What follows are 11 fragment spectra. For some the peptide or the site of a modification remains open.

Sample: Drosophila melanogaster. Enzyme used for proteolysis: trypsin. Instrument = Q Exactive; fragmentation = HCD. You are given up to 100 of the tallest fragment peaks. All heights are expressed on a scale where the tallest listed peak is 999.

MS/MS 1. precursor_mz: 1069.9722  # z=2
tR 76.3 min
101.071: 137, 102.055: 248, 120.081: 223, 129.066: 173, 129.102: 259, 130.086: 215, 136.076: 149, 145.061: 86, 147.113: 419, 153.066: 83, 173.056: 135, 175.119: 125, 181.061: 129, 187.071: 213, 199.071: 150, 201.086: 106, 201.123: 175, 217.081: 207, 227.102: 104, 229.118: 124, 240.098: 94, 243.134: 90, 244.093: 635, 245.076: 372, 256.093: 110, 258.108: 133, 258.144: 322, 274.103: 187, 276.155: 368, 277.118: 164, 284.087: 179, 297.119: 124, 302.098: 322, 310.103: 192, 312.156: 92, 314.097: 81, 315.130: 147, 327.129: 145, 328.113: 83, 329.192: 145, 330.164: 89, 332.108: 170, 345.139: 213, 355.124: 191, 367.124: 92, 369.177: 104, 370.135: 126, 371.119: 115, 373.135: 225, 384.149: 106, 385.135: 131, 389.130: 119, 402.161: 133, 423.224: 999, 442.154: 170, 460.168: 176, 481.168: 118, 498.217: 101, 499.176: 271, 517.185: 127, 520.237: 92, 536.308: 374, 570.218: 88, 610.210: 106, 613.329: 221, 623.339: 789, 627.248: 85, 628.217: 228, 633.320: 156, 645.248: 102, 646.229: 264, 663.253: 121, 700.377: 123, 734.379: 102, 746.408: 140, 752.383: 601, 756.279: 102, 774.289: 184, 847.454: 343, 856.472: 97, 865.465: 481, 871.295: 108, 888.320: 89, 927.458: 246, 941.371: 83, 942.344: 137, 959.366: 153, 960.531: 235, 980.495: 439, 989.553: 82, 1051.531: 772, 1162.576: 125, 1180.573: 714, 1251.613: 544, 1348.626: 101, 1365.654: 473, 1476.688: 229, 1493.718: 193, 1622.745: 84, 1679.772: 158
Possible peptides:
* AGDESGEQNAEADIESLFEK - 0.99
Taxon: Drosophila melanogaster; Residues whose order the peaks leave open: A1-G2
Fragment matches: 147.11: y1+, 276.16: y2+, 423.22: y3+, 536.31: y4+, 623.34: y5+, 752.38: y6+, 865.47: y7+, 980.50: y8+, 1051.53: y9+, 1180.57: y10+, 1251.61: y11+, 1365.65: y12+, 1493.72: y13+, 1622.75: y14+, 1679.77: y15+, 129.07: b2+, 244.09: b3+, 373.14: b4+, 460.17: b5+, 517.19: b6+, 646.23: b7+, 774.29: b8+, 959.37: b10+, 129.10: y1-H2O+, 130.09: y1-NH3+, 258.14: y2-H2O+, 734.38: y6-H2O+, 847.45: y7-H2O+, 1348.63: y12-NH3+, 1476.69: y13-NH3+, 355.12: b4-H2O+, 442.15: b5-H2O+, 499.18: b6-H2O+, 628.22: b7-H2O+, 756.28: b8-H2O+, 942.34: b10-NH3+, 101.07: a2+, 345.14: a4+, 145.06: internal-SG, 173.06: internal-GD, 187.07: internal-GE, 199.07: internal-ES-H2O, 201.09: internal-AE, 201.12: internal-SL, 217.08: internal-ES, 229.12: internal-DI, 240.10: internal-EQ-H2O, 243.13: internal-IE, 245.08: internal-DE, 256.09: internal-ESG-H2O, 258.11: internal-EQ, 274.10: internal-ESG, 277.12: internal-FE, 284.09: internal-GDE-H2O, 297.12: internal-GEQ-H2O, 302.10: internal-GDE, 312.16: internal-IES-H2O, 314.10: internal-DES-H2O, 315.13: internal-GEQ, 330.16: internal-IES, 332.11: internal-DES, 389.13: internal-GDES, 402.16: internal-SGEQ, 102.06: imm(E), 120.08: imm(F)

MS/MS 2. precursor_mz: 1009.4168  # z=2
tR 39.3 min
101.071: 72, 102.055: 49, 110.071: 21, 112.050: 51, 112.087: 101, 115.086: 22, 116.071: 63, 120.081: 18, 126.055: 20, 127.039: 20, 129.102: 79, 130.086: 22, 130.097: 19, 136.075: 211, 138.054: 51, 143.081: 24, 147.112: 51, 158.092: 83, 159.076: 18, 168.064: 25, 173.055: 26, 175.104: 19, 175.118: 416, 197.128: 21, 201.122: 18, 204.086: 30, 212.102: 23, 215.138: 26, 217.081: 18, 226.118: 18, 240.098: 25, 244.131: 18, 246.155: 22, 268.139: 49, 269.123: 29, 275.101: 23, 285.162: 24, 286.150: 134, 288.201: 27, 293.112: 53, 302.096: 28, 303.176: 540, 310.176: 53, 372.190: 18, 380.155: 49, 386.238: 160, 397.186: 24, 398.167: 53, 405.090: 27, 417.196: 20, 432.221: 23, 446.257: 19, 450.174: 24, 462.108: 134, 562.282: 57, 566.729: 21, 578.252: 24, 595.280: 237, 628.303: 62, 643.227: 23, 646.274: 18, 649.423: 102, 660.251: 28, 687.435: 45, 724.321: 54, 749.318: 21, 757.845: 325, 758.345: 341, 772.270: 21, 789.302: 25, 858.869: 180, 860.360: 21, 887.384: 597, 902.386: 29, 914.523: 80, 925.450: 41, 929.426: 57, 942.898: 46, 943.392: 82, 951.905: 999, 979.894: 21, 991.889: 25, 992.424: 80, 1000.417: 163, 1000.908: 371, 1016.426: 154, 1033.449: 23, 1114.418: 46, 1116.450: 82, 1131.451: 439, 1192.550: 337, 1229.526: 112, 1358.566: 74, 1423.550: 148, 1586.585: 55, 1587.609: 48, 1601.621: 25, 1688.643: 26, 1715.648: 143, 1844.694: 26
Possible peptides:
* DGESDRELNDYEYEQR - 0.90
Residues whose order the peaks leave open: S4-D5
Fragment matches: 175.12: y1+, 303.18: y2+, 432.22: y3+, 595.28: y4+, 724.32: y5+, 887.38: y6+, 1116.45: y8+, 1229.53: y9+, 1358.57: y10+, 757.85: y11++, 858.87: y13++, 951.91: y15++, 173.06: b2+, 302.10: b3+, 660.25: b6+, 789.30: b7+, 902.39: b8+, 1016.43: b9+, 1131.45: b10+, 1423.55: b12+, 1715.65: b14+, 158.09: y1-NH3+, 286.15: y2-NH3+, 578.25: y4-NH3+, 749.32: y11-NH3++, 942.90: y15-H2O++, 943.39: y15-NH3++, 643.23: b6-NH3+, 772.27: b7-NH3+, 1114.42: b10-NH3+, 1000.42: p-H2O++, 1000.91: p-NH3++, 217.08: internal-ES, 275.10: internal-YE-H2O, 293.11: internal-YE, 101.07: imm(Q), 102.06: imm(E), 112.09: imm(R-NH3), 136.08: imm(Y), 758.35: y11++ 13C

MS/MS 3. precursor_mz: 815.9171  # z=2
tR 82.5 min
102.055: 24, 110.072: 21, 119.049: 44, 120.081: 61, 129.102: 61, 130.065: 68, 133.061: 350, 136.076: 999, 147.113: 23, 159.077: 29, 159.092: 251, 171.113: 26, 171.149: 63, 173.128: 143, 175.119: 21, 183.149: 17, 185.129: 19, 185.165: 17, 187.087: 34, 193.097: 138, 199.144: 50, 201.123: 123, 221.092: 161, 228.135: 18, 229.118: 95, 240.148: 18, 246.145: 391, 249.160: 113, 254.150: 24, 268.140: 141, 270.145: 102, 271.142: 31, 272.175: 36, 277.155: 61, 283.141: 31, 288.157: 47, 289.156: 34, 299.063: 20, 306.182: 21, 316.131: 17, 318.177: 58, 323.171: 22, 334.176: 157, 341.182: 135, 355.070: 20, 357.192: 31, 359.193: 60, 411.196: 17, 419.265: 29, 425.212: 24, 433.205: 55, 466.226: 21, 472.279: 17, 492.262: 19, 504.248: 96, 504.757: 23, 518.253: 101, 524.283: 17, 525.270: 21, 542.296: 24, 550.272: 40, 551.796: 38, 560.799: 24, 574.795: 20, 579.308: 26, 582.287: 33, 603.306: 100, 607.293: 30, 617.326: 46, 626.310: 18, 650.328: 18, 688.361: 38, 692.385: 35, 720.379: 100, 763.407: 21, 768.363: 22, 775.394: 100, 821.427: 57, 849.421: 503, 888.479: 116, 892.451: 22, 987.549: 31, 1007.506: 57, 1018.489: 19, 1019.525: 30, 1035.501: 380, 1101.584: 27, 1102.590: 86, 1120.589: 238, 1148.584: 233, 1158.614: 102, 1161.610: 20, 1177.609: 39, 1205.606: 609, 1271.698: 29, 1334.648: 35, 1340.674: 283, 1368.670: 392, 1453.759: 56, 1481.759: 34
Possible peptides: unknown

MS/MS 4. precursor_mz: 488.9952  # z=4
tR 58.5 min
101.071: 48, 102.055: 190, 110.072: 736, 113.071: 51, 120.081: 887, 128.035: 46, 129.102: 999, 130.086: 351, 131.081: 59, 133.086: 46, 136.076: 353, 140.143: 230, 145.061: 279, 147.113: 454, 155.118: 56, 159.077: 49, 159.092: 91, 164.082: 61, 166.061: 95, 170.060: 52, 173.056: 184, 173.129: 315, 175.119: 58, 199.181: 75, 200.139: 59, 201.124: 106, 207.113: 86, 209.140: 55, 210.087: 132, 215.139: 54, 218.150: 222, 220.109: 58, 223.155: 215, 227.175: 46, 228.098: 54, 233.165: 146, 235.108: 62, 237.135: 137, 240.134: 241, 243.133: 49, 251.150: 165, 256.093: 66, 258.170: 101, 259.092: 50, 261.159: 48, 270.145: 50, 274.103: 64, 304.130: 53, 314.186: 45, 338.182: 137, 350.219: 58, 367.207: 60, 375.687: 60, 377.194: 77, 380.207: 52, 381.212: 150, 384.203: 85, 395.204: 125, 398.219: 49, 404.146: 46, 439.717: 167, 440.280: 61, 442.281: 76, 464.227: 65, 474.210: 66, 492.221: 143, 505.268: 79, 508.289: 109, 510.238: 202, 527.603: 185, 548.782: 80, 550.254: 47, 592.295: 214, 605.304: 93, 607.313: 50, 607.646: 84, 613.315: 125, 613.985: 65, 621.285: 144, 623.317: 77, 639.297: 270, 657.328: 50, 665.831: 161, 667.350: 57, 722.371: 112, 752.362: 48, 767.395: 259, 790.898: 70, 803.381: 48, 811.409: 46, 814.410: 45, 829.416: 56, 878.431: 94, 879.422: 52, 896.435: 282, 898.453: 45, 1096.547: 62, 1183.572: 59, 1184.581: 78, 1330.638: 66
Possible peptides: unknown

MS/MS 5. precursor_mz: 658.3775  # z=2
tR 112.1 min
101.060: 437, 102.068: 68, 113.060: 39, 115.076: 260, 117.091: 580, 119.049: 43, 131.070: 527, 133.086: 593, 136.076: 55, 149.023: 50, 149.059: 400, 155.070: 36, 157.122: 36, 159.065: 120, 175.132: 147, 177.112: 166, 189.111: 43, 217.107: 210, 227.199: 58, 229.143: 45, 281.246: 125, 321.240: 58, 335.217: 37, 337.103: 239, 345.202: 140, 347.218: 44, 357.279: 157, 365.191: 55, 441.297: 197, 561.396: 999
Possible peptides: unknown

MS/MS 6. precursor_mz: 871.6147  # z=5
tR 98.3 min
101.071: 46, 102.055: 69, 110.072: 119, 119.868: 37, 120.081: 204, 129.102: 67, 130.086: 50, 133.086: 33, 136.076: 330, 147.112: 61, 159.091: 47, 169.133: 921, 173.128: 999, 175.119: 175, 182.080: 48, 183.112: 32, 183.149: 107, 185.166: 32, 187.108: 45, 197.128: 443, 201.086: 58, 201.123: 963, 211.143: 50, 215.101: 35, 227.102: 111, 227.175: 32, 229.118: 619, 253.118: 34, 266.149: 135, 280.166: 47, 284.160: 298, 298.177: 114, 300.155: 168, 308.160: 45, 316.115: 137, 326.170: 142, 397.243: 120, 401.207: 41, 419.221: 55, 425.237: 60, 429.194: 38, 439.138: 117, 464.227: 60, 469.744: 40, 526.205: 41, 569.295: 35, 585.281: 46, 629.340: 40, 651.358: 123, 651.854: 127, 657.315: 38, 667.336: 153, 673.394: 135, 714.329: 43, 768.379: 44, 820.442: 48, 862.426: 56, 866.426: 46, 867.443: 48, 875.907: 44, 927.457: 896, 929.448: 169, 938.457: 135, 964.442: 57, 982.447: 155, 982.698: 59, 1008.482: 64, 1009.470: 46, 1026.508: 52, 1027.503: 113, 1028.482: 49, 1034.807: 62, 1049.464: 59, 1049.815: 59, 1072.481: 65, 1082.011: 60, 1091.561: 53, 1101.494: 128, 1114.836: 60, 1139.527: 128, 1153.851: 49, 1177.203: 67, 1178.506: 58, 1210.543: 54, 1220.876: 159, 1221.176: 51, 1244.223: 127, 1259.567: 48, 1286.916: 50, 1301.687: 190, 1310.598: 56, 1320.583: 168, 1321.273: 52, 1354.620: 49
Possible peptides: unknown

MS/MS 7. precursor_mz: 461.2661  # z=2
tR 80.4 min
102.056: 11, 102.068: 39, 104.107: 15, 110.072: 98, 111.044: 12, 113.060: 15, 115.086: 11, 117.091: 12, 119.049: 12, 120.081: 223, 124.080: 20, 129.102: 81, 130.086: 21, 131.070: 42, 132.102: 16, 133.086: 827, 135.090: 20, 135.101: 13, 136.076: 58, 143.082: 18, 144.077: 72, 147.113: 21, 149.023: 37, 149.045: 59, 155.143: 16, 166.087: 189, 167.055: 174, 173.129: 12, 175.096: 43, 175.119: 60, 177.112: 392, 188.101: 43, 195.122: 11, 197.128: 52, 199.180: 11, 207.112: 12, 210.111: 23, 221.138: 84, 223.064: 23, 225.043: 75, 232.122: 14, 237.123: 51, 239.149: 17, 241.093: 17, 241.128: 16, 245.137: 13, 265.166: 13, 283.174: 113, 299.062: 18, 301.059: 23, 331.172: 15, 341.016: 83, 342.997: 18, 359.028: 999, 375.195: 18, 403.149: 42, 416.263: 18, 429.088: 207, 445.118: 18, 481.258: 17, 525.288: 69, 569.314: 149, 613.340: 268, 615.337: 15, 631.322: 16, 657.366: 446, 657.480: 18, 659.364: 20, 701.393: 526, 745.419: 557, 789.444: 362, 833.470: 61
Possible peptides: no confident match

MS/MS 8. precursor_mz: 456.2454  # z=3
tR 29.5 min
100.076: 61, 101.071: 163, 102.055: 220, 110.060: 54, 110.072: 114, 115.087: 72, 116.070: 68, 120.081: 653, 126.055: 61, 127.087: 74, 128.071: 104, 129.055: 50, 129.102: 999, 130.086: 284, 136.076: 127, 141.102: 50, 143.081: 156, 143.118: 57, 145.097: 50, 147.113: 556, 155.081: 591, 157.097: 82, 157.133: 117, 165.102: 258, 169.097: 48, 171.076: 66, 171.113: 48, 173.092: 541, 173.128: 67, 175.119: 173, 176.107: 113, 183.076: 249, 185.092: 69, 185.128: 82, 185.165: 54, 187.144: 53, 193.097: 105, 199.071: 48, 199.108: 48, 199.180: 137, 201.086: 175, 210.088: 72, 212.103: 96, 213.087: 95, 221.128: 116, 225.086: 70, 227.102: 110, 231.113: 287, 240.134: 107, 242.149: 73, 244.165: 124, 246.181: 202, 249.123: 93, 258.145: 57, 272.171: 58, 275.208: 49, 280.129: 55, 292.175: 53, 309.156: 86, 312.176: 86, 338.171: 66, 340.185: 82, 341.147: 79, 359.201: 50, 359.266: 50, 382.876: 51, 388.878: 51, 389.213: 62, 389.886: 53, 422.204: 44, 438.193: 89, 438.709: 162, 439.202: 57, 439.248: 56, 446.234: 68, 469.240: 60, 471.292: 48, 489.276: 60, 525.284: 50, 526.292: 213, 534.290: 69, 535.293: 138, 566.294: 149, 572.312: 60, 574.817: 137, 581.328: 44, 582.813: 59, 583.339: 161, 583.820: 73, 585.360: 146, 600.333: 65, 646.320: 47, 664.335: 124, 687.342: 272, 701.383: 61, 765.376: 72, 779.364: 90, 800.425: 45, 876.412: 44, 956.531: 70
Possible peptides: unassigned

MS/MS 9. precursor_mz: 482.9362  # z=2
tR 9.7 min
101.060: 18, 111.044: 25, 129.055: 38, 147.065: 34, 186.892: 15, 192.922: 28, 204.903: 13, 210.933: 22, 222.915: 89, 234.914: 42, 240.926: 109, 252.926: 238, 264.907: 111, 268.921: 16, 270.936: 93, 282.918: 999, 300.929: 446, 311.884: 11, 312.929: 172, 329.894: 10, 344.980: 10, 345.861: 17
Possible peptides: unidentified

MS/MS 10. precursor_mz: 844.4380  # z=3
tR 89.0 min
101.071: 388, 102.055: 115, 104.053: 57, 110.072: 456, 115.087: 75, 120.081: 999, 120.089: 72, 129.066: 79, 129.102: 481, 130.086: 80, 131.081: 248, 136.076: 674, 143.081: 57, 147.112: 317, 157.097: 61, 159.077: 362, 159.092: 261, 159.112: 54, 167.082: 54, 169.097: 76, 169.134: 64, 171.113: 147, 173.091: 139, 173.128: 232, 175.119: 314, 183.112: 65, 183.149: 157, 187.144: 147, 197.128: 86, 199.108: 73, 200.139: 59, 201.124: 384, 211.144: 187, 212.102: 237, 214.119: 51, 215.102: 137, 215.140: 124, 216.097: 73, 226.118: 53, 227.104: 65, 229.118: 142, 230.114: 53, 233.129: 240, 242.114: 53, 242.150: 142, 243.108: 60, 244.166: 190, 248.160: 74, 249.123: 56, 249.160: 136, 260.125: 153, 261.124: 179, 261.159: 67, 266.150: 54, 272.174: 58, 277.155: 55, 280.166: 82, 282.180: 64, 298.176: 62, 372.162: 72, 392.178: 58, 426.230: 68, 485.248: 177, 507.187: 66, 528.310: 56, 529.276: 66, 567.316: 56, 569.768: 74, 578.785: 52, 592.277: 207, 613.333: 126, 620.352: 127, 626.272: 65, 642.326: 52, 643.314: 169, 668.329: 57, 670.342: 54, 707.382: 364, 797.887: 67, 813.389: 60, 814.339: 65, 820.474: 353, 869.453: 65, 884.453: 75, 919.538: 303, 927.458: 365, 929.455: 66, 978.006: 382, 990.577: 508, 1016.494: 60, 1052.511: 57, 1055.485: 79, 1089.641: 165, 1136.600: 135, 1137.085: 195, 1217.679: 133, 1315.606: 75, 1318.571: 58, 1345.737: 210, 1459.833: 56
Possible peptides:
* SATPYMDLGHLQQVAVISNLFAR - 0.99
Taxon: Drosophila melanogaster; Residues whose order the peaks leave open: S1-A2, P4-Q13, N19-A22
Fragment matches: 175.12: y1+, 620.35: y5+, 707.38: y6+, 820.47: y7+, 919.54: y8+, 990.58: y9+, 1089.64: y10+, 1136.60: y20++, 159.08: b2+, 260.13: b3+, 242.11: b3-H2O+, 797.89: b15-H2O++, 131.08: a2+, 101.07: imm(Q), 104.05: imm(M), 110.07: imm(H), 120.08: imm(F), 136.08: imm(Y)

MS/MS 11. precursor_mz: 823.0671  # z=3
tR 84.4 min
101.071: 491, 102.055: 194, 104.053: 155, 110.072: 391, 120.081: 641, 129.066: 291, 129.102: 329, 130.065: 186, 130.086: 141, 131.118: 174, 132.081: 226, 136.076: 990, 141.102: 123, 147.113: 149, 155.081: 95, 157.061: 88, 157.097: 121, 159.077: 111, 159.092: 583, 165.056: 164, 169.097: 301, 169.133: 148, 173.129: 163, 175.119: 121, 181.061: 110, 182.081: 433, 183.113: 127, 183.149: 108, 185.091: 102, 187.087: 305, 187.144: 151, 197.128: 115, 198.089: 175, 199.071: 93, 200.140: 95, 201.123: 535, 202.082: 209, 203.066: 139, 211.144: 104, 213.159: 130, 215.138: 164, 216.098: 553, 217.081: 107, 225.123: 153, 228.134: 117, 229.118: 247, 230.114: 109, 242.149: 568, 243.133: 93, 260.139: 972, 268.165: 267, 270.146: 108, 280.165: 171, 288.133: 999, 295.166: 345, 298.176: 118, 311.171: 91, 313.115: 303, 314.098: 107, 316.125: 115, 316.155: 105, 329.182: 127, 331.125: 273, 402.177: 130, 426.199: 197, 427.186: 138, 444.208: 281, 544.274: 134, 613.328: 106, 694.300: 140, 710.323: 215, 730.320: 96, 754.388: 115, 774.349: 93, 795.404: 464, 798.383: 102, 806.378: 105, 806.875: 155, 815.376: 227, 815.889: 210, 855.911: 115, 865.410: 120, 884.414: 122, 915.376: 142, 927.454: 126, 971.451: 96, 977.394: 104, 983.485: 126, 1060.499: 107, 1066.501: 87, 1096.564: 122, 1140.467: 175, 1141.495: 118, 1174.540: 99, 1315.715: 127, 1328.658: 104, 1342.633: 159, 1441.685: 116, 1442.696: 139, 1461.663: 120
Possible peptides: none found